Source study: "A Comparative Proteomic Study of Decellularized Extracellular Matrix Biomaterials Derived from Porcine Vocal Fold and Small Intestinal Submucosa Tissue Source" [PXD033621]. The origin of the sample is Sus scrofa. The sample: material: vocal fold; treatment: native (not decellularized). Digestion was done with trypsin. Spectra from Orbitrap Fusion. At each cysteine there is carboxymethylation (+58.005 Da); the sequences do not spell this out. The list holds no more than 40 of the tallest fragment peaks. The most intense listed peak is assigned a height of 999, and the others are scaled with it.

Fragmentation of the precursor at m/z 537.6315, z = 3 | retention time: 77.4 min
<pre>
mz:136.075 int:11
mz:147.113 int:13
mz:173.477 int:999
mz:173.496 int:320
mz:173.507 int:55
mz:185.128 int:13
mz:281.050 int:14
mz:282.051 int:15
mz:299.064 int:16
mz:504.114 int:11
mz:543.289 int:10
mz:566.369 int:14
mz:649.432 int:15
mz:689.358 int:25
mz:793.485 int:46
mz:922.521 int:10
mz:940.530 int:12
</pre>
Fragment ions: 147.113 = y1 +K; 649.432 = y5; 793.485 = y7 +GS; 922.521 = y8 +E; 689.358 = b6; 543.289 = b5-NH3; 136.075 = imm. Y
Best candidate: KLGFNEEGSLYILK (very likely, 90%)
PTMs: none | Calculated monoisotopic mass: 1609.8716 Da | Error: +0.7 ppm | Backbone bonds with an ion: 4 of 13 | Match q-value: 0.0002 | Order not shown by the fragments: K1-E6, G8-S9, L10-L13